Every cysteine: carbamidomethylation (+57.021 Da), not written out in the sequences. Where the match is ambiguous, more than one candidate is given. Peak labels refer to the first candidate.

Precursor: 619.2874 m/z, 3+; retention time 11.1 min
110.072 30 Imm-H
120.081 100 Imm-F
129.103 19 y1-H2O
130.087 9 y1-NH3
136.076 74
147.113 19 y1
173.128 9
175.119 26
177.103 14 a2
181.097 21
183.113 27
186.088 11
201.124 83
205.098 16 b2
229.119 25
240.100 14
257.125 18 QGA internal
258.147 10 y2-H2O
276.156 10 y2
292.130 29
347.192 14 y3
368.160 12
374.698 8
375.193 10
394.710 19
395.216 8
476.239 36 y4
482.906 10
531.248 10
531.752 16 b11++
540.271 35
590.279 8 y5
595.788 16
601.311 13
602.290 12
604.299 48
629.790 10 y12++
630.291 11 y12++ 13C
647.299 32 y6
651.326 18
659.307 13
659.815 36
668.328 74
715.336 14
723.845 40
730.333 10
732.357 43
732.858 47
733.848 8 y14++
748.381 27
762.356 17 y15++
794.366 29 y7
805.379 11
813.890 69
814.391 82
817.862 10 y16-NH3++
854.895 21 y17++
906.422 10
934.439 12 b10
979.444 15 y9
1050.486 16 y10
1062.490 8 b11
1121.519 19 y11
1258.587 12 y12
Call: FGQGAHHAAGQFGNEAEK
Conf.: very strong
Modifications: none; Calculated mass: 1854.8398 Da; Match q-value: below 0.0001; Protein: Suprabasin (SBSN, A6QQF6); Taxon: Bos taurus; Neutral mass: 1854.840 Da; Residues whose order the peaks leave open: A5-H6

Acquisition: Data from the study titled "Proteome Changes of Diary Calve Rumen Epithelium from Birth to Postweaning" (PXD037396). The sample under study is from Bos taurus. The digest was prepared with trypsin. Mass spectrometer: Q Exactive HF. Fragmentation method: HCD.